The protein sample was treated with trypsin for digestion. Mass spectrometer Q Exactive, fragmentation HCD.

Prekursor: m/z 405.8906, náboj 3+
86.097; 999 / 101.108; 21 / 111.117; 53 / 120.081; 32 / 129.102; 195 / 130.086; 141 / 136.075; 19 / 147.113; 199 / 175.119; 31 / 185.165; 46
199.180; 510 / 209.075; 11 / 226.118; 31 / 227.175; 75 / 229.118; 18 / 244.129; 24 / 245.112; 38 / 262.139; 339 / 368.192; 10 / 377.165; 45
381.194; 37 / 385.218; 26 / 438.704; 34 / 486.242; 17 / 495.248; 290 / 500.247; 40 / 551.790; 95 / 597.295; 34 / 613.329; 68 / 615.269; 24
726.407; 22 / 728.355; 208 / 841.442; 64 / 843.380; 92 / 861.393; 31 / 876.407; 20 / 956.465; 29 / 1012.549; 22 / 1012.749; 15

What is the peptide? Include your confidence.
LILDRLDDDK
Match probability: 99%

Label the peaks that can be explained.
147.113 y1
262.139 y2
377.165 y3
381.194 y6^2
876.407 y7
438.704 y7^2
495.248 y8^2
551.790 y9^2
227.175 b2
129.102 y1-H2O
130.086 y1-NH3
244.129 y2-H2O
245.112 y2-NH3
486.242 y8-H2O^2
199.180 a2
229.118 LD internal
385.218 LDR internal
500.247 DRLD internal
86.097 Imm-L/I
101.108 Imm-K

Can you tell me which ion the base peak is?
It is Imm-L/I at m/z 86.097: the immonium ion of leucine or isoleucine.

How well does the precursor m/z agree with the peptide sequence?
That is an error of -0.6 ppm, since the calculated m/z is 405.8908.

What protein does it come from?
Ribosomal silencing factor RsfS (rsfS, A0A0H3CCI2), residues 37 to 46.